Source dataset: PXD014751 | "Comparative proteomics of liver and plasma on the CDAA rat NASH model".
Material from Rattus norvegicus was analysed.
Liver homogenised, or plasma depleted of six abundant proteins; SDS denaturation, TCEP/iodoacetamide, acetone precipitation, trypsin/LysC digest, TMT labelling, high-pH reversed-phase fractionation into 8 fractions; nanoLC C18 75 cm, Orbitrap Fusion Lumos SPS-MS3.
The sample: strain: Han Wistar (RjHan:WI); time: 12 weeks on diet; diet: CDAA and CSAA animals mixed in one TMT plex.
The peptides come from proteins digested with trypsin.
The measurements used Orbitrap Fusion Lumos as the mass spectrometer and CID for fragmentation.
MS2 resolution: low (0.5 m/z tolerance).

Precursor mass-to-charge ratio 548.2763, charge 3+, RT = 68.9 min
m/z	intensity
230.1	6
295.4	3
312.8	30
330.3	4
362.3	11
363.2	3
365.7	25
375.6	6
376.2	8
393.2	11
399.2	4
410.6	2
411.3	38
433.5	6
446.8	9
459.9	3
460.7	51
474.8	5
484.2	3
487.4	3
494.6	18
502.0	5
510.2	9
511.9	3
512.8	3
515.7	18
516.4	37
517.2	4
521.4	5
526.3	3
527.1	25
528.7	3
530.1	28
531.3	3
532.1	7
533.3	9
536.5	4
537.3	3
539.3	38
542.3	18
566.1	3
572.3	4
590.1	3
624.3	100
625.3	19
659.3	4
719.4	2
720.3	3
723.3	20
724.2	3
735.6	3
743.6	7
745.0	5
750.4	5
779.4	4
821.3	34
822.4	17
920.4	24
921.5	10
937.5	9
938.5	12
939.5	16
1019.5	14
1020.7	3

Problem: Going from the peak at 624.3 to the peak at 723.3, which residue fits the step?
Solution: The difference is 99.0, which corresponds to valine (V), residue mass 99.1.

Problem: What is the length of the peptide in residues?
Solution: 13 residues.

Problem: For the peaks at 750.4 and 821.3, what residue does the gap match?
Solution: Delta = 70.9; match: alanine (A) (residue mass 71.0).

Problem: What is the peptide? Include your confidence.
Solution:
1. (tmt)-STDGC(cam)AVVPQSHR, 0.99

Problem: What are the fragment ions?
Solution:
m/z 399.2: y3+
m/z 624.3: y5+
m/z 312.8: y5++
m/z 723.3: y6+
m/z 362.3: y6++
m/z 533.3: b3+
m/z 750.4: b5+
m/z 821.3: b6+
m/z 411.3: b6++
m/z 920.4: b7+
m/z 460.7: b7++
m/z 1019.5: b8+
m/z 572.3: b4-H2O+
m/z 510.2: b8++ or y4-NH3+
m/z 527.1: y4+ or y9++
m/z 542.3: parent-H2O+++
m/z 625.3: y5+ iso1
m/z 724.2: y6+ iso1
m/z 921.5: b7+ iso1
m/z 1020.7: b8+ iso1

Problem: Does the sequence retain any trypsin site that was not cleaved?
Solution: Missed cleavages: none.

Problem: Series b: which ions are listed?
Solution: b3, b5, b6, b7 and b8.